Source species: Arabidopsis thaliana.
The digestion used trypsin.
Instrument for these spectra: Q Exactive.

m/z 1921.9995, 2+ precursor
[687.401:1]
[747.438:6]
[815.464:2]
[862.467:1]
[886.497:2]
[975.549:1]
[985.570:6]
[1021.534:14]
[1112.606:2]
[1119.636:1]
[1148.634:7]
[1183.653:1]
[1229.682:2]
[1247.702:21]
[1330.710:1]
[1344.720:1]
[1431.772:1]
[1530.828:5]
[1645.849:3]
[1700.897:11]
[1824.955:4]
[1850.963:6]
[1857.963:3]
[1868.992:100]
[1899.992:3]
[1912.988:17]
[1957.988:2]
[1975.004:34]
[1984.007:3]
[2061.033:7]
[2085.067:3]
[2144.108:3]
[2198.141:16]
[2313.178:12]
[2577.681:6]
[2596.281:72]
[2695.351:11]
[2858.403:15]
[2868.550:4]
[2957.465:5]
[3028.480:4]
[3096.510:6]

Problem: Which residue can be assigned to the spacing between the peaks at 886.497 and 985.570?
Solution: For a gap of 99.073, the match is valine (V), with residue mass 99.068.

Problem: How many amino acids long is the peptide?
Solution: Residues: 37.

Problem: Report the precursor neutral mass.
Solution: With 1.00728 as the proton mass, (m/z − 1.00728) × 2 = 3841.984 Da.

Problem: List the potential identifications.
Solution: KGSITSIQAVYVPADDLTDPAPATTFAHLDATTVLSR
Confidence: 99%

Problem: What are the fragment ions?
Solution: {"b7": 687.401, "y7": 747.438, "b8": 815.464, "y8": 862.467, "b9": 886.497, "y9": 975.549, "b10": 985.570, "y10": 1112.606, "b11": 1148.634, "y11": 1183.653, "b12-H2O": 1229.682, "b12": 1247.702, "y12": 1330.710, "y13": 1431.772, "b15": 1530.828, "b16": 1645.849, "y16": 1700.897, "y18-H2O": 1850.963, "y36++": 1857.963, "y18": 1868.992, "p-H2O++": 1912.988, "b19-NH3": 1957.988, "b19": 1975.004, "y19": 1984.007, "y20": 2085.067, "y21": 2198.141, "y22": 2313.178, "y25": 2596.281, "y26": 2695.351, "y27": 2858.403, "y28": 2957.465, "y29": 3028.480, "b30": 3096.510}

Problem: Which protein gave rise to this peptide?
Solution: ATP synthase subunit beta, chloroplastic (atpB, P19366), residues 318 to 354.